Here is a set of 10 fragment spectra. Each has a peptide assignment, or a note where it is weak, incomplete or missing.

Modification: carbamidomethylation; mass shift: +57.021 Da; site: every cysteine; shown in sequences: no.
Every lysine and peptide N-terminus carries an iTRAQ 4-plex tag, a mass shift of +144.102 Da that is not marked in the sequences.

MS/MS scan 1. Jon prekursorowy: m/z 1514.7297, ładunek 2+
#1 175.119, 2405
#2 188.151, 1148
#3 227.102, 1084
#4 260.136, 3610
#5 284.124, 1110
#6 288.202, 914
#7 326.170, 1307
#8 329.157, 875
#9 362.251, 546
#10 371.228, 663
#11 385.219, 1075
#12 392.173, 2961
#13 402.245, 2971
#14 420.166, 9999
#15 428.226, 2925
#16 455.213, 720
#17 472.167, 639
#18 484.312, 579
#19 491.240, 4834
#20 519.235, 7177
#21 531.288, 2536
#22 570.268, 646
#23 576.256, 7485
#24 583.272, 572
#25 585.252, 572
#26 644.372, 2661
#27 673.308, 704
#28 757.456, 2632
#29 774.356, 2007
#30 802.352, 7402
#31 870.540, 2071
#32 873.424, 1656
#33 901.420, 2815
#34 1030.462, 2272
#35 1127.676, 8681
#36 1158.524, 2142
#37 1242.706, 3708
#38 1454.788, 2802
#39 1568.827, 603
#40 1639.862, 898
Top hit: DCVGPEVEQACANPDN[+0.9840]GSIILLENLR (0.99)
PTMs: deamidation on N16
Chemical formula: C123[13C]3H206N35[15N]O46S2
Explained intensity: 93%
Order not fixed by the main ion series: A10-C11, P14-D15, G17-I19
What each peak is: {"175.119": "y1", "227.102": "internal-PE", "260.136": "b1", "284.124": "internal-GPE", "288.202": "y2", "326.170": "internal-PEV", "371.228": "internal-GSII", "385.219": "y3-NH3", "392.173": "a2", "402.245": "y3", "420.166": "b2", "455.213": "internal-PEVE", "472.167": "internal-PDN[+0.9840]GS", "491.240": "a3", "519.235": "b3", "531.288": "y4", "576.256": "b4", "583.272": "internal-PEVEQ", "585.252": "internal-PDN[+0.9840]GSI", "644.372": "y5", "673.308": "b5", "757.456": "y6", "774.356": "a6", "802.352": "b6", "870.540": "y7", "873.424": "a7", "901.420": "b7", "1030.462": "b8", "1127.676": "y10", "1158.524": "b9", "1242.706": "y11", "1454.788": "y13", "1568.827": "y14", "1639.862": "y15"}

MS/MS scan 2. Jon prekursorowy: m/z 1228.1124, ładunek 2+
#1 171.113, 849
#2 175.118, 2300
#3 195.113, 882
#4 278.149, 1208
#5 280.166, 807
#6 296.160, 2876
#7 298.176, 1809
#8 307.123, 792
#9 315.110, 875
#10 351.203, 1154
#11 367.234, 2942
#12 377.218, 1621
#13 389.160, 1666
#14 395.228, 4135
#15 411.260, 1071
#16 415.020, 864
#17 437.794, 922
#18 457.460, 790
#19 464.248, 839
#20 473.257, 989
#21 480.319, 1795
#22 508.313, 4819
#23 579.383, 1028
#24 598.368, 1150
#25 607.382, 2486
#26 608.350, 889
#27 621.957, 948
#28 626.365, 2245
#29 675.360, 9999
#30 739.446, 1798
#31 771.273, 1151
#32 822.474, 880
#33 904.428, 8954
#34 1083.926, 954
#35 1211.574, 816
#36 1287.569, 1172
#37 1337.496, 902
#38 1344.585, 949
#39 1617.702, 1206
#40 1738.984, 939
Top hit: SPPTVLVICGPGNN[+0.9840]GGDGLVCAR (0.90)
PTMs: deamidation on N14
Chemical formula: C100[13C]3H171N30[15N]O34S2
Explained intensity: 73%
Order not fixed by the main ion series: S1-V5, I8-C9, P11-N14, G15-D17, G18-A22
What each peak is: {"171.113": "internal-GL", "175.118": "y1", "195.113": "internal-PP", "278.149": "internal-PPT-H2O", "280.166": "internal-PTV-H2O", "296.160": "internal-PPT", "298.176": "internal-PTV", "315.110": "internal-CGP", "389.160": "y3-NH3", "395.228": "internal-PPTV", "411.260": "internal-PTVL", "508.313": "internal-PPTVL", "598.368": "a5", "607.382": "internal-PPTVLV", "608.350": "b5-H2O", "626.365": "b5", "675.360": "y6", "739.446": "b6", "904.428": "y9", "1287.569": "y13", "1344.585": "y14", "1617.702": "y16"}

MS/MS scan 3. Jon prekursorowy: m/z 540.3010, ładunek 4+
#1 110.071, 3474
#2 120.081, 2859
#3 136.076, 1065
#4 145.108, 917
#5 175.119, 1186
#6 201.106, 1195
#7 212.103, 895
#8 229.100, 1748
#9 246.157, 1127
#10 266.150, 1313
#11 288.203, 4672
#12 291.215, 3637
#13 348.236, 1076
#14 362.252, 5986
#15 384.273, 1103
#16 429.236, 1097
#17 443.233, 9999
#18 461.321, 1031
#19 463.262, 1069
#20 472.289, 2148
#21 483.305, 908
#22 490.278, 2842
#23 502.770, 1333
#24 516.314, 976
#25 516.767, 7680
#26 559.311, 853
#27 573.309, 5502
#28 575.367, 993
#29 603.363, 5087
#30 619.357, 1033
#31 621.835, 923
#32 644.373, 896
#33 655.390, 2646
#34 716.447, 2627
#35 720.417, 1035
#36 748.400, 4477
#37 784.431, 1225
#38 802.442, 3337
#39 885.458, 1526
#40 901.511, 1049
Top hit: VLDFEHFLPMLQT[-18.0106]VAK (0.85); alternatively something else (0.15)
PTMs: dehydration on T13
Chemical formula: C97[13C]6H160N22[15N]2O24S
Explained intensity: 61%
Order not fixed by the main ion series: V1-D3, M10-T13
What each peak is: {"110.071": "imm(H)", "120.081": "imm(F)", "145.108": "whole tag", "201.106": "internal-PM-CO", "212.103": "internal-QT[-18.0106]", "229.100": "internal-PM", "291.215": "y1", "362.252": "y2", "443.233": "b6 2+", "461.321": "y3", "472.289": "b3", "516.767": "b7 2+", "573.309": "b8 2+", "619.357": "b4", "621.835": "b9 2+", "655.390": "y5-NH3", "748.400": "b5", "885.458": "b6"}

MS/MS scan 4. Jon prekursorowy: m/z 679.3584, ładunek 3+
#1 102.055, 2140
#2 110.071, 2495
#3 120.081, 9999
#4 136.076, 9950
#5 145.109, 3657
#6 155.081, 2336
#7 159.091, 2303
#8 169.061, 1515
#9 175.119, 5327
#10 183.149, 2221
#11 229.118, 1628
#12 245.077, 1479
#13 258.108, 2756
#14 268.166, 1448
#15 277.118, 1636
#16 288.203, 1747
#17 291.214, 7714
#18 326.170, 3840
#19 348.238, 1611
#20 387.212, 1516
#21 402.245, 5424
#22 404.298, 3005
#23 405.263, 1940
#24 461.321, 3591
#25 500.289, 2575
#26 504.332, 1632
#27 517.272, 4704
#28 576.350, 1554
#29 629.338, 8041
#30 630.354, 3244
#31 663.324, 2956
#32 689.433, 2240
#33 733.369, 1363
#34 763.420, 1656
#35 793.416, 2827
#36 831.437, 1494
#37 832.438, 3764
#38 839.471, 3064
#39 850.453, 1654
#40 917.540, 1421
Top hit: QNLEPLFEQYIN[+0.9840]NLR (0.95)
PTMs: deamidation on N12
Chemical formula: C89[13C]3H142N23[15N]O28
Explained intensity: 56%
Order not fixed by the main ion series: Q1-N2, P5-L6, F7-Q9
What each peak is: {"102.055": "imm(E)", "120.081": "imm(F)", "136.076": "imm(Y)", "145.109": "whole tag", "175.119": "y1", "229.118": "internal-IN[+0.9840]", "258.108": "internal-EQ", "277.118": "internal-FE", "288.203": "y2", "387.212": "b2", "402.245": "y3", "500.289": "b3", "517.272": "y4", "629.338": "b4", "630.354": "y5", "793.416": "y6", "839.471": "b6"}

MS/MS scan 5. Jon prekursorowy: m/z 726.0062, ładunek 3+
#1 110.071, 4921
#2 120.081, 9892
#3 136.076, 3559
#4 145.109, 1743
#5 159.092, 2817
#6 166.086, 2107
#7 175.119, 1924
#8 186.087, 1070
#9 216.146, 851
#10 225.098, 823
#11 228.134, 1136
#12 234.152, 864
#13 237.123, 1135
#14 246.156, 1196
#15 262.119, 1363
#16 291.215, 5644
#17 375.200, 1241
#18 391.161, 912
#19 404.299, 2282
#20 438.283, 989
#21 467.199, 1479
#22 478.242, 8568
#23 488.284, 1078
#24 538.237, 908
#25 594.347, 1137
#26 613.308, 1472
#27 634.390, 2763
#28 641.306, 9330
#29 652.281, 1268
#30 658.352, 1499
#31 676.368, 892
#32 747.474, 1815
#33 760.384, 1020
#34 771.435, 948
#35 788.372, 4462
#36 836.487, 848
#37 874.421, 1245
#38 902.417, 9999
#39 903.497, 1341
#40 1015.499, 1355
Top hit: AFDYFNLAANAGNSHAMAF (0.90)
PTMs: only the fixed ones
Chemical formula: C96[13C]3H138N25[15N]O28S
Explained intensity: 66%
Peptide ends: one end was not made by the enzyme
Order not fixed by the main ion series: F2-D3, A8-M17
What each peak is: {"110.071": "imm(H)", "120.081": "imm(F)", "136.076": "imm(Y)", "145.109": "whole tag", "166.086": "y1", "186.087": "internal-AN", "216.146": "b1", "225.098": "internal-SH", "228.134": "internal-NL", "237.123": "y2", "262.119": "internal-FN", "375.200": "internal-FNL", "478.242": "b3", "613.308": "a4", "641.306": "b4", "788.372": "b5", "874.421": "a6", "902.417": "b6", "1015.499": "b7"}

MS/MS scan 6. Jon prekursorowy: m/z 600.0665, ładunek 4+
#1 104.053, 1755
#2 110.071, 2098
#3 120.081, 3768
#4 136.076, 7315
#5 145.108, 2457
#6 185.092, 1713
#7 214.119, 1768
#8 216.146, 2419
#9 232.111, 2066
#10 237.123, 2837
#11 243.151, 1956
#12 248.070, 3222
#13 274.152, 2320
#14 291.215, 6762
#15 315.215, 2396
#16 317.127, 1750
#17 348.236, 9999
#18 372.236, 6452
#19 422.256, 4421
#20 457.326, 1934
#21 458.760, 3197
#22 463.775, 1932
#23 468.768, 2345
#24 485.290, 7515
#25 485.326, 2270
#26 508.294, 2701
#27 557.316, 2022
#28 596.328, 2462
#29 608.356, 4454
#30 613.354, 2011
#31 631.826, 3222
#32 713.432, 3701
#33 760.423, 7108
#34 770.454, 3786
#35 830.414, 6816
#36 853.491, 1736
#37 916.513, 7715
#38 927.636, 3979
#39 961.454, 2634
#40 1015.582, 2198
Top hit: AVGIDLGTTYSCVGVFQHGK (0.99)
PTMs: only the fixed ones
Chemical formula: C101[13C]6H169N27[15N]2O31S
Explained intensity: 66%
Peptide ends: one end was not made by the enzyme
Order not fixed by the main ion series: D5-L6, T8-Y10, S11-C12, G14-V15
What each peak is: {"110.071": "imm(H)", "120.081": "imm(F)", "136.076": "imm(Y)", "145.108": "whole tag", "216.146": "b1", "243.151": "y3 2+", "248.070": "internal-SC", "291.215": "y1", "315.215": "b2", "317.127": "internal-CVG", "348.236": "y2", "372.236": "b3", "457.326": "a4", "458.760": "y7 2+", "485.326": "b4", "508.294": "y8 2+", "596.328": "y4-NH3", "613.354": "y4", "631.826": "y10 2+", "713.432": "b6", "760.423": "y5", "770.454": "b7", "853.491": "b8-H2O", "916.513": "y7", "1015.582": "y8"}

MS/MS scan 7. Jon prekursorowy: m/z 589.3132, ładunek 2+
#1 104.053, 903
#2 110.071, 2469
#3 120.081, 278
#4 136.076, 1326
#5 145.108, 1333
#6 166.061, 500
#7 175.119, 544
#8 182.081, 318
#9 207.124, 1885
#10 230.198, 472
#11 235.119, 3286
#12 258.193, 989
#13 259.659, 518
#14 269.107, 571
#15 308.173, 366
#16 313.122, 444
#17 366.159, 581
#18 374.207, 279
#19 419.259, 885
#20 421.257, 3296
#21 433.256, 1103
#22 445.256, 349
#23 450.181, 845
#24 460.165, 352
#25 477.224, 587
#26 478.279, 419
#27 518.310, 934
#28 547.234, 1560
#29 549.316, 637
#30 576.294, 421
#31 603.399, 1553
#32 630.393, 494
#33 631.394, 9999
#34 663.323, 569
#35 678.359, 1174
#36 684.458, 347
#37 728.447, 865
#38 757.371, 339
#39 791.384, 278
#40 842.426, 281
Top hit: IYPLPHMY (0.99)
PTMs: only the fixed ones
Chemical formula: C55[13C]3H84N11[15N]O12S
Explained intensity: 81%
Peptide ends: one end was not made by the enzyme
Order not fixed by the main ion series: none
What each peak is: {"104.053": "imm(M)", "110.071": "imm(H)", "136.076": "imm(Y)", "145.108": "whole tag", "182.081": "y1", "207.124": "internal-PH-CO", "230.198": "a1", "235.119": "internal-PH", "258.193": "b1", "269.107": "internal-HM", "313.122": "y2", "366.159": "internal-PHM", "374.207": "internal-YPL", "421.257": "b2", "433.256": "b6 2+", "445.256": "internal-PLPH", "450.181": "y3", "518.310": "b3", "547.234": "y4", "576.294": "internal-PLPHM", "603.399": "a4", "631.394": "b4", "728.447": "b5", "757.371": "y6"}

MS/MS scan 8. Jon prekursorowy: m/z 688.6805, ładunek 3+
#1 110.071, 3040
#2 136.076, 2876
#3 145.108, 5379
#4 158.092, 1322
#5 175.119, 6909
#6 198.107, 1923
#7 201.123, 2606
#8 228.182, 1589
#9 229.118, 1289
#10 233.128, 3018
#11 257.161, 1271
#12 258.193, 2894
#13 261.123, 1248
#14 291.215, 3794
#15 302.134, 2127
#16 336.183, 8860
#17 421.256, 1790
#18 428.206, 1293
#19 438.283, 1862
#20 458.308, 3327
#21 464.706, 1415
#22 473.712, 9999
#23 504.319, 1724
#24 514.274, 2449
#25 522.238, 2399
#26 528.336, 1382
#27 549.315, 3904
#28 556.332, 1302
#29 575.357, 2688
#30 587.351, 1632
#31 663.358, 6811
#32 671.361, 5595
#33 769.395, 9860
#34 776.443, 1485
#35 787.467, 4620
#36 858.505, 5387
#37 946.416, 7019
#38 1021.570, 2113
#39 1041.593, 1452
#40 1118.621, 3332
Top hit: RPSAN[+0.9840]CDPYAVTEAIVR (0.99)
PTMs: deamidation on N5
Chemical formula: C85[13C]3H142N25[15N]O29S
Explained intensity: 63%
Order not fixed by the main ion series: R1-A4, C6-D7, V11-T12, A14-V16
What each peak is: {"136.076": "imm(Y)", "145.108": "whole tag", "158.092": "y1-NH3", "175.119": "y1", "201.123": "internal-VT", "233.128": "internal-PY-CO", "257.161": "y2-NH3", "261.123": "internal-PY", "302.134": "internal-TEA", "336.183": "b5 2+", "458.308": "y4", "464.706": "b7-H2O 2+", "473.712": "b7 2+", "522.238": "b8 2+", "528.336": "a4", "556.332": "b4", "587.351": "y5", "671.361": "b5", "787.467": "y7", "858.505": "y8", "946.416": "b7", "1021.570": "y9", "1118.621": "y10"}

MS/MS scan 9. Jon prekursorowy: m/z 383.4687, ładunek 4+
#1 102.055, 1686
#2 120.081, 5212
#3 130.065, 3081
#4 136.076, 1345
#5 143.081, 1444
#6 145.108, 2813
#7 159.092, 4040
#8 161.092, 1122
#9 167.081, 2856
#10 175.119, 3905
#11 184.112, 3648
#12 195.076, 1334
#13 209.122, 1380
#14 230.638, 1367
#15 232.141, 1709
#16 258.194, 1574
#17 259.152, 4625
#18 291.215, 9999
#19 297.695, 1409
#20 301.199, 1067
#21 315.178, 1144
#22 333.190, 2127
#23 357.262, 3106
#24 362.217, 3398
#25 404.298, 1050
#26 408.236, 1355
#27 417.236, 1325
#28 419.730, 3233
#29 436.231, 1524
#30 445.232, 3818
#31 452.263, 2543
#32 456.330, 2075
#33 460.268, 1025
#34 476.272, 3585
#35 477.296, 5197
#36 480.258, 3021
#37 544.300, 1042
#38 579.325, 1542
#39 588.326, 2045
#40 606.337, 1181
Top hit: STFVLDEFKR via the M+1 peak (0.99)
PTMs: only the fixed ones
Chemical formula: C65[13C]6H112N16[15N]2O19
Explained intensity: 37%
Order not fixed by the main ion series: F8-K9
What each peak is: {"102.055": "imm(E)", "120.081": "imm(F)", "145.108": "whole tag", "175.119": "y1", "232.141": "b1", "297.695": "y3 2+", "315.178": "b2-H2O", "333.190": "b2", "362.217": "y4 2+", "419.730": "y5 2+", "452.263": "a3", "476.272": "y6 2+", "480.258": "b3", "579.325": "b4"}

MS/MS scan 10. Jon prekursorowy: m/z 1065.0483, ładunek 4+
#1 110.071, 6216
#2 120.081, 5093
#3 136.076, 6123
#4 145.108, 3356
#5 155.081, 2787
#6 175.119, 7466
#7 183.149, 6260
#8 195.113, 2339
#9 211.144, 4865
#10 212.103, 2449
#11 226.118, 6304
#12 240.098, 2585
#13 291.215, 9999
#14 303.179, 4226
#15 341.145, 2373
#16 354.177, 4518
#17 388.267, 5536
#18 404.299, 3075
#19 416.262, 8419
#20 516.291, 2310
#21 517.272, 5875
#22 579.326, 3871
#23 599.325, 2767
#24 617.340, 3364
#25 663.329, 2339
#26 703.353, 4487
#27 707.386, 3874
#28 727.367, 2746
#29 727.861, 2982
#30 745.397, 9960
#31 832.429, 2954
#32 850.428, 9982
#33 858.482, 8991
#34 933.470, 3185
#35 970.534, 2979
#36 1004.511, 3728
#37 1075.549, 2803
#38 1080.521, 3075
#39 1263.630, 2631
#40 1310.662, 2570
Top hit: NGSITQIPILTMPNDDITHPIPDLTGYITEGQIYVDR via the M+2 peak (0.55); alternatively NGSITQIPILTMPN[+0.9840]DDITHPIPDLTGYITEGQIYVDR via the M+1 peak (0.05); alternatively something else (0.40)
The extra dalton could be deamidation or an isotope peak.
What each peak is for the leading candidate: {"110.071": "imm(H)", "136.076": "imm(Y)", "145.108": "whole tag", "175.119": "y1", "195.113": "y3 2+", "516.291": "b4", "599.325": "b5-H2O", "617.340": "b5", "745.397": "b6", "832.429": "y7-H2O", "858.482": "b7", "1080.521": "y9"}

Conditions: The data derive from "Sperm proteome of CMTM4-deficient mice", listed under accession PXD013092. The sample was taken from Mus musculus. Pooled sperm proteins reduced with DTT, alkylated with iodoacetamide, trypsin digested overnight, iTRAQ labelled; analysed on a Q Exactive. Sample details: material: sperm; itraq mix: Cmtm4 knockout and wild type. Digest: trypsin. Measured on Q Exactive.